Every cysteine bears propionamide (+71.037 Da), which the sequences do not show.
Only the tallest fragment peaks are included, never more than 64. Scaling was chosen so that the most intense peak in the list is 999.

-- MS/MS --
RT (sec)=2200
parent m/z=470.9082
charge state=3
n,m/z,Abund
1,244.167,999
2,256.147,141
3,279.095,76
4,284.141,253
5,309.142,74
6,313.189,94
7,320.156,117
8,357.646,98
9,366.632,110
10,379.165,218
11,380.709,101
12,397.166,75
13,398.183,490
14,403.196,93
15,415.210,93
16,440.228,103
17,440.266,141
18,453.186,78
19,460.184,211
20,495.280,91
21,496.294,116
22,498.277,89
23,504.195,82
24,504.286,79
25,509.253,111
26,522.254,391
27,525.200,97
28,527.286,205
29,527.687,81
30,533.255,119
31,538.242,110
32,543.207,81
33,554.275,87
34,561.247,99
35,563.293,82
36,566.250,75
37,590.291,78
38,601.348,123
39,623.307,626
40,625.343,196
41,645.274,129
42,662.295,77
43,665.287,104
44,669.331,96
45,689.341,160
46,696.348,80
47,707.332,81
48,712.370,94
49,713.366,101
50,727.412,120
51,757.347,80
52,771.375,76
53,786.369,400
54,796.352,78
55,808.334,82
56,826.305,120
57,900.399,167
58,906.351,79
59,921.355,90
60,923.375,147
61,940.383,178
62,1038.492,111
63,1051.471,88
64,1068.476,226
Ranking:
1. VKPWNYTYDPK (near certain, 99%)
Chemical formula: C68H95N15O18; Calculated monoisotopic mass: 1409.6980 Da; Share of listed intensity explained: 40%; Bond coverage: 5 of 10; Source protein: Glycogenin-1 (GYG1, P46976); Protein positions: 217-227; Precursor neutral mass: 1409.703 Da
Annotation: 244.17 y2 | 398.18 internal PWN | 522.25 y4 | 543.21 internal YTYD | 561.25 internal PWNY | 623.31 y5 | 625.34 b5 | 662.30 internal PWNYT | 771.38 b6-NH3 | 786.37 y6 | 900.40 y7 | 1068.48 y8-H2O

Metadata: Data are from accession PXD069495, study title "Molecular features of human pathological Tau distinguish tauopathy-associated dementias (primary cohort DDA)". The sample was obtained from Homo sapiens. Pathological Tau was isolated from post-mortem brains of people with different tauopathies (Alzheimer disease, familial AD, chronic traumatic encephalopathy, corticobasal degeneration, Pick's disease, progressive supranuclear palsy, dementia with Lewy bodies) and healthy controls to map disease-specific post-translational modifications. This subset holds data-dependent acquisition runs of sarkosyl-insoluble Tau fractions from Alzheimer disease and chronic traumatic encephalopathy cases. Conditions of this sample: material: cerebral cortex; clinical group: chronic traumatic encephalopathy; extract: sarkosyl-insoluble fraction. Proteolytic enzyme: trypsin. MS/MS acquired on timsTOF Pro.